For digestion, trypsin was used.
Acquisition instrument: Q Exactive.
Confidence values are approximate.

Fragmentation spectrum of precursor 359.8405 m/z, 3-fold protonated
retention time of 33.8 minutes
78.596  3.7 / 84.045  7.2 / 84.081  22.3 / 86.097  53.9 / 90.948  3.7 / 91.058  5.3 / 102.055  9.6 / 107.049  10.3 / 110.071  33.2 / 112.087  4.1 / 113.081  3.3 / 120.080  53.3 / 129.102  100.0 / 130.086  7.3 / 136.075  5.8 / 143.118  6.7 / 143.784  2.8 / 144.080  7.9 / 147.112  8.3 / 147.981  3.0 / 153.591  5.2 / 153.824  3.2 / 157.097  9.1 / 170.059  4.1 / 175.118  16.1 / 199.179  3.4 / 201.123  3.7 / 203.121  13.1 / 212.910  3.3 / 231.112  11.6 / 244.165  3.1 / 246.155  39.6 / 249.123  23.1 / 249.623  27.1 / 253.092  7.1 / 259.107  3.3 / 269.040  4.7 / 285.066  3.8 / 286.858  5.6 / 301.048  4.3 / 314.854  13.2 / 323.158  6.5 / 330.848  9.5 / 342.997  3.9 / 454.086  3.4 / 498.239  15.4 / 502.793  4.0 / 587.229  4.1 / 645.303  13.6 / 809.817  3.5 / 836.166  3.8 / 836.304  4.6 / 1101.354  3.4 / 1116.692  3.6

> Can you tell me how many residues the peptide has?
Length: 9 residues.

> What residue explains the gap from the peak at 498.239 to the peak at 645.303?
The spacing of 147.064 matches phenylalanine (F), whose residue mass is 147.068.

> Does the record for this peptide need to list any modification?
No reportable modification.

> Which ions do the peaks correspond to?
84.045 → imm(E-H2O)
102.055 → imm(E)
110.071 → imm(H)
112.087 → imm(R-NH3)
120.080 → imm(F)
129.102 → a_2
157.097 → b_2
175.118 → y_1
246.155 → y_2
249.623 → y_4++
253.092 → internal-HD
323.158 → y_5++
498.239 → y_4
645.303 → y_5

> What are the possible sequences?
GVEFFHDAR [near certain]

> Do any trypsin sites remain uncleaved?
Count: 0.

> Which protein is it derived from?
Hydrogenase transcriptional regulatory protein (hoxA, A0A088N9I8), residues 64 to 72.

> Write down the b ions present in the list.
b2.

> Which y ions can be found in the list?
y1, y2, y4 and y5.